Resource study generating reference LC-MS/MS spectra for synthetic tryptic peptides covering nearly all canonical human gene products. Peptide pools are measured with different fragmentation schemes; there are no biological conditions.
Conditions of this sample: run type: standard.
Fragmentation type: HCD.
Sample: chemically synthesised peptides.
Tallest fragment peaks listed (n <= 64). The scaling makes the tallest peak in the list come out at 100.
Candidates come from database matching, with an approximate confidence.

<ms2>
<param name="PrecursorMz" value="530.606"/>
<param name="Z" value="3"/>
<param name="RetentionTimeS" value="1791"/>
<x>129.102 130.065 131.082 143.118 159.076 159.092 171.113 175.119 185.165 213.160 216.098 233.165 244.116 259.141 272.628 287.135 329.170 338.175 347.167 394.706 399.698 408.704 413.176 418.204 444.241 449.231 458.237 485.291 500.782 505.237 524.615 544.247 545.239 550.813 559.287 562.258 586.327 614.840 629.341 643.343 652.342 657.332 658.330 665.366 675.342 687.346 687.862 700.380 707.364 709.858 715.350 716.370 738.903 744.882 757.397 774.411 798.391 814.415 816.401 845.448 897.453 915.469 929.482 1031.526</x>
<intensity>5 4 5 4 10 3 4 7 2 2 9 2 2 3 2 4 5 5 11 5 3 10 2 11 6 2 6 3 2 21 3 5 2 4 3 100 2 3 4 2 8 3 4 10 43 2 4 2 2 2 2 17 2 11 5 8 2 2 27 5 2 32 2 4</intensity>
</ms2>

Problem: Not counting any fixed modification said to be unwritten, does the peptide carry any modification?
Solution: No.

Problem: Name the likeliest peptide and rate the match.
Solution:
- TGGAGSKWAVLGSAGDR | near certain

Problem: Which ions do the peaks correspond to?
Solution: a2 at 131.08; int AV-CO at 143.12; b2 at 159.08; imm(W) at 159.09; int AV at 171.11; y1 at 175.12; int VL-CO at 185.17; int VL at 213.16; b3 at 216.10; y5-H2O(2+) at 244.12; a4 at 259.14; y6-H2O(2+) at 272.63; b4 at 287.14; y7-H2O(2+) at 329.17; y7(2+) at 338.18; y3 at 347.17; b9-H2O(2+) at 399.70; b9(2+) at 408.70; b6-H2O at 413.18; y4 at 418.20; b10-H2O(2+) at 449.23; b10(2+) at 458.24; int KWAV at 485.29; y5 at 505.24; y6-H2O at 544.25; b7 at 559.29; y6 at 562.26; y13-H2O(2+) at 643.34; y13(2+) at 652.34; y7-H2O at 657.33; y7 at 675.34; y14(2+) at 687.86; y15-H2O(2+) at 707.36; y15(2+) at 716.37; y16(2+) at 744.88; y8 at 774.41; b9-H2O at 798.39; b9 at 816.40; y9 at 845.45; b10-H2O at 897.45; b10 at 915.47; y10 at 1031.53

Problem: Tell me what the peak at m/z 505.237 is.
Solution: m/z 505.237 represents y5, namely the last 5 residues (SAGDR), charge 1+.

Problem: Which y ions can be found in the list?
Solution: y1, y3, y4, y5, y6, y7, y8, y9, y10, y13, y14, y15 and y16.

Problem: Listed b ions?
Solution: b2, b3, b4, b7, b9 and b10.

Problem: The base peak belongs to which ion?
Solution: m/z 562.258 is assigned as y6, that is, the last 6 residues (GSAGDR), charge 1+.